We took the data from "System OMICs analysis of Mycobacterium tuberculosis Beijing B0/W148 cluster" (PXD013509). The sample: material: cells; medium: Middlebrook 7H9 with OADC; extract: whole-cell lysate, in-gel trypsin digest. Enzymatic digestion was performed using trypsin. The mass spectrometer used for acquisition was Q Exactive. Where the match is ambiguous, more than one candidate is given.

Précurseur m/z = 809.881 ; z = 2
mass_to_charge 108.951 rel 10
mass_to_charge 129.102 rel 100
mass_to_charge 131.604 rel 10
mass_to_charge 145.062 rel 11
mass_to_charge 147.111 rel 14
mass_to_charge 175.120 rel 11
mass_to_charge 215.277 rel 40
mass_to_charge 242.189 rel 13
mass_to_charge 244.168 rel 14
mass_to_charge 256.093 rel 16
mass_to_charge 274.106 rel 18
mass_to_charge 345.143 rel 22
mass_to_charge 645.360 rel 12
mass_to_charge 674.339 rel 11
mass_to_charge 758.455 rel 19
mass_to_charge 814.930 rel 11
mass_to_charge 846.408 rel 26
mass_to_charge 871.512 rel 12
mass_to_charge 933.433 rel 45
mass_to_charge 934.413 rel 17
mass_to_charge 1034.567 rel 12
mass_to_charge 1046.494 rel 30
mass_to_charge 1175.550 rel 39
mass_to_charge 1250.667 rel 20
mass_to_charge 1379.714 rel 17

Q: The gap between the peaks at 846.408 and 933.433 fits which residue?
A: A difference of 87.025 is observed; it matches serine (S), residue mass 87.032.

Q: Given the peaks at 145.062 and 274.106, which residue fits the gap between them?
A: Gap of 129.044 observed, consistent with residue mass 129.043 for glutamate (E).

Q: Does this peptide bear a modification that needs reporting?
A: Nope.

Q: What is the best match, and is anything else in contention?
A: GSEAVELSGDAADELR
Estimated probability: 99%
Other candidates: none found

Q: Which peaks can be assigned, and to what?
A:
933.433	y9
1175.550	y11
846.408	y8
345.143	b4
274.106	b3
256.093	b3-H2O
145.062	b2
674.339	y6
175.120	y1

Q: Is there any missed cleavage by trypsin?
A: None.

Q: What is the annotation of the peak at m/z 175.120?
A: The annotation at m/z 175.120 is y1, which stands for the last residue (R), charge 1+.

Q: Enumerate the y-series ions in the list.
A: y1, y6, y8, y9 and y11.

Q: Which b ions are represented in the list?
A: b2, b3 and b4.